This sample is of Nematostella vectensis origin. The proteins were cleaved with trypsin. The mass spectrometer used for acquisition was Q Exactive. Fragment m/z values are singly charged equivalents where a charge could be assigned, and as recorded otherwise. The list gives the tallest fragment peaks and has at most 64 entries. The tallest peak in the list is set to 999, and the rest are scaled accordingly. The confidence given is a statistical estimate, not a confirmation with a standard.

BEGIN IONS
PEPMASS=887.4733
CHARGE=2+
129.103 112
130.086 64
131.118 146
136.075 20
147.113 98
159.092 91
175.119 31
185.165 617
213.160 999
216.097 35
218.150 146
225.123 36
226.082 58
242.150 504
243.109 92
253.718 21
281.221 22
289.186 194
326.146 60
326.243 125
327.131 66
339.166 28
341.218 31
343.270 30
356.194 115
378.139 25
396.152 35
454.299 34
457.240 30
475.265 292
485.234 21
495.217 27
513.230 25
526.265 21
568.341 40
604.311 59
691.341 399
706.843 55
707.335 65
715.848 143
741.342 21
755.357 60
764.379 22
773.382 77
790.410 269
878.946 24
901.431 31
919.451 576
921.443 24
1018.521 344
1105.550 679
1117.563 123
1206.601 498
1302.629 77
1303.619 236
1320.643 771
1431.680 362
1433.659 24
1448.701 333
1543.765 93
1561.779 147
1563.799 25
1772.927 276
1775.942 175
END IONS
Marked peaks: 147.113 = y1 +K, 218.150 = y2 +A, 289.186 = y3 +A, 475.265 = y4 +W, 604.311 = y5 +E, 691.341 = y6 +S, 790.410 = y7 +V, 919.451 = y8 +E, 1018.521 = y9 +V, 1105.550 = y10 +S, 1206.601 = y11 +T, 1320.643 = y12 +N, 1448.701 = y13 +Q, 1561.779 = y14 +I, 213.160 = b2 +LV, 326.243 = b3 +I, 454.299 = b4 +Q, 568.341 = b5 +N, 129.103 = y1-18, 130.086 = y1-17, 773.382 = y7-17, 901.431 = y8-18, 1302.629 = y12-18, 1303.619 = y12-17, 1431.680 = y13-17, 715.848 = y13-18^2, 1543.765 = y14-18, 185.165 = a2, 216.097 = internal-NT, 242.150 = internal-IQ, 243.109 = internal-QN, 341.218 = internal-VIQ, 356.194 = internal-IQN, 457.240 = internal-IQNT, 159.092 = imm W
Best candidate: LVIQNTSVEVSEWAAK
Match confidence: 99%
Mods: none
Molecular formula: C79H128N20O26
Explained intensity: 85%
Bonds covered: 14 of 15
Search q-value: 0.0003
Species: Nematostella vectensis